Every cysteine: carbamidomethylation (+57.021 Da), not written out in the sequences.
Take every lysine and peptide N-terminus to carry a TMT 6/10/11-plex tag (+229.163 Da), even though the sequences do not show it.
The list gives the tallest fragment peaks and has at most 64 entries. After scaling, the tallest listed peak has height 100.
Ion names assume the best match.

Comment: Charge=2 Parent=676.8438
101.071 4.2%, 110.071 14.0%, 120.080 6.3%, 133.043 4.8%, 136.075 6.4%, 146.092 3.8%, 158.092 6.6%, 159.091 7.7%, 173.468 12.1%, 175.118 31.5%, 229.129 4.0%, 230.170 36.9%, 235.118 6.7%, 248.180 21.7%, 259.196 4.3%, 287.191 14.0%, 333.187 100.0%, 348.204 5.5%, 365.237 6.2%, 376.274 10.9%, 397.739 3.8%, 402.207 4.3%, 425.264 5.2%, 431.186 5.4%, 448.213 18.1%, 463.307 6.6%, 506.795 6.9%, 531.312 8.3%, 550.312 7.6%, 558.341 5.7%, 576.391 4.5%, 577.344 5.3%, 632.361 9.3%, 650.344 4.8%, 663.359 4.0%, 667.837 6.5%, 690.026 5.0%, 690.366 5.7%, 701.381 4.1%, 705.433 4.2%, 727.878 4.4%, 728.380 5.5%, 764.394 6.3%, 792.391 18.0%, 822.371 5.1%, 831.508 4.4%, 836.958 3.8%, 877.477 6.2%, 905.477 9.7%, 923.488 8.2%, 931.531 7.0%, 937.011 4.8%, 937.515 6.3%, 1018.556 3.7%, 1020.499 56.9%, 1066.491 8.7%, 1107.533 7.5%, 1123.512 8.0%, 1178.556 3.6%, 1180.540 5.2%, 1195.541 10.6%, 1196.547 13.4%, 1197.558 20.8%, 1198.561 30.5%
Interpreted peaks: F immonium = 120.08, C(cam) immonium = 133.04, y1-17 = 158.09, y1 = 175.12, y2-17 = 229.13, intact tag = 230.17, a1 = 259.20, b1 = 287.19, y3 = 333.19, y4-17 = 431.19, y4 = 448.21, b3 = 531.31, b4 = 632.36, parent-18(2+) = 667.84, a5 = 764.39, b5 = 792.39, y7 = 822.37, a6 = 877.48, b6 = 905.48, b7 = 1020.50, y9 = 1066.49, b8 = 1107.53, b9 = 1178.56
Match: GPFTCLN(deam)SAR
Posterior probability: 99%
Other contenders: -
Modifications: deamidation on N7; Calculated monoisotopic mass: 1351.6757 Da; Error: -2.0 ppm; Bond coverage: 8 of 9; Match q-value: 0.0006; Protein match: glutaryl-CoA dehydrogenase (ETF) (CTHT_0016680, G0S2B8); Residues: 277-286; Taxon: Chaetomium thermophilum; Order taken from the database: P2-F3

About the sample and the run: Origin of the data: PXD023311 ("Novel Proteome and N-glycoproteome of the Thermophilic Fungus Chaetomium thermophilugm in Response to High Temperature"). Taxon: Thermochaetoides thermophila. Sample conditions: strain: CGMCC 3.17990; material: mycelium; medium: CCM medium; time: 3 days growth; temperature: 30, 50 and 55 °C mixed in one TMT set; fraction: 10. The peptides come from proteins digested with trypsin. Acquired on Q Exactive Plus with HCD.